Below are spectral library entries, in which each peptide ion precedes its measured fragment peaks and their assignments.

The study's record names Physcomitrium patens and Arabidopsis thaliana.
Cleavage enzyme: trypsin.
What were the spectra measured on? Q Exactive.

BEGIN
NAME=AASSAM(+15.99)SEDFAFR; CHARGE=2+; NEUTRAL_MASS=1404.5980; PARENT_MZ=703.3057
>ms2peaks
(115.087 31)[a2] (129.066 3) (131.082 5)[internal AS-CO] (138.055 10)
(143.082 52)[b2] (147.076 5)[internal SS-CO] (157.061 10)[internal SS-H2O] (159.076 9)[internal AS]
(175.072 7)[internal SS] (175.119 23)[y1] (185.092 8) (202.053 6)
(210.087 7) (212.103 15)[b3-H2O] (219.080 9)[internal AM(+15.99)] (228.098 26)[internal ASS-H2O]
(230.113 14)[b3] (235.076 4)[internal M(+15.99)S] (246.109 12)[internal ASS] (254.113 5)
(271.140 4) (281.124 9) (283.141 6) (288.100 4)[internal SAM(+15.99)-H2O]
(299.135 23)[b4-H2O] (306.111 6)[internal SAM(+15.99)] (317.145 7)[b4] (322.188 17)[y2]
(325.151 3) (342.178 4) (352.161 7) (370.172 12)[b5-H2O]
(375.133 4) (388.182 9)[b5] (393.146 8)[internal SSAM(+15.99)] (393.224 22)[y3]
(471.222 5)[b6-CH4SO] (477.717 3)[y8-CH4SO^2] (500.714 5)[y8-H2O^2] (509.718 10)[y8^2]
(513.236 4)[y9-CH4SO^2] (536.232 3)[y9-H2O^2] (540.293 32)[y4] (545.235 5)[y9^2]
(591.769 3) (600.268 4)[y11-CH4SO^2] (623.258 5)[y11-H2O^2] (632.265 3)[y11^2]
(655.320 29)[y5] (671.305 3)[precursor-CH4SO^2] (784.363 26)[y6] (853.384 12)[y7-H2O]
(871.395 100)[y7] (927.395 3) (954.431 35)[y8-CH4SO] (1000.409 4)
(1018.430 46)[y8] (1025.470 24)[y9-CH4SO] (1089.469 24)[y9] (1112.500 14)[y10-CH4SO]
(1176.500 15)[y10] (1199.536 10)[y11-CH4SO] (1245.508 3) (1263.527 13)[y11]
END
Certainty: secure, 99%

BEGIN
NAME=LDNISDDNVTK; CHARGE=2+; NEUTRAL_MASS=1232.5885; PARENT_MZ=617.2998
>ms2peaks
(107.967 7) (122.895 7) (129.104 10)[y1-H2O] (143.385 8)
(143.764 7) (147.114 11)[y1] (183.113 11) (195.243 8)
(200.139 20)[internal NI-CO] (201.123 17)[a2] (228.134 11)[internal NI] (229.119 21)[b2]
(230.076 10)[internal DN] (248.161 21)[y2] (343.162 44)[b3] (352.368 7)
(397.690 8) (450.196 7) (762.114 10) (778.356 100)[y7]
(891.433 16)[y8] (1005.474 15)[y9] (1118.770 9) (1120.493 13)[y10]
END
Certainty: secure, 99%

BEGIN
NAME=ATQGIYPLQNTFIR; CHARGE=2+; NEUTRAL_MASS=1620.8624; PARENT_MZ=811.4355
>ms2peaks
(101.071 25)[Q immonium] (120.081 20)[F immonium] (126.055 4) (130.097 4)
(130.387 4) (136.075 21)[Y immonium] (143.118 4) (145.098 4)[a2]
(155.081 11)[b2-H2O] (159.155 4) (173.092 4)[b2] (175.119 21)[y1]
(180.751 4) (186.088 11)[internal QG] (187.143 7) (203.115 4)
(212.104 5)[internal TQ-H2O] (215.139 5) (230.114 5)[internal TQ] (231.097 3)
(246.156 15) (248.055 4) (271.102 11) (283.139 9)[b3-H2O]
(299.171 12)[internal QGI] (301.151 5)[b3] (339.203 4)[internal PLQ] (340.161 6)[b4-H2O]
(358.171 34)[b4] (426.235 4) (443.259 15)[a5] (453.243 5)[b5-H2O]
(471.256 6)[b5] (494.782 5)[y8^2] (539.062 4) (606.322 5)
(616.310 5)[b6-H2O] (650.359 9)[y5] (716.375 4) (778.422 5)[y6]
(798.309 5) (891.501 5)[y7] (988.556 100)[y8] (1134.576 5)
(1151.618 67)[y9] (1264.694 8)[y10] (1321.730 29)[y11]
END
Certainty: secure, 99%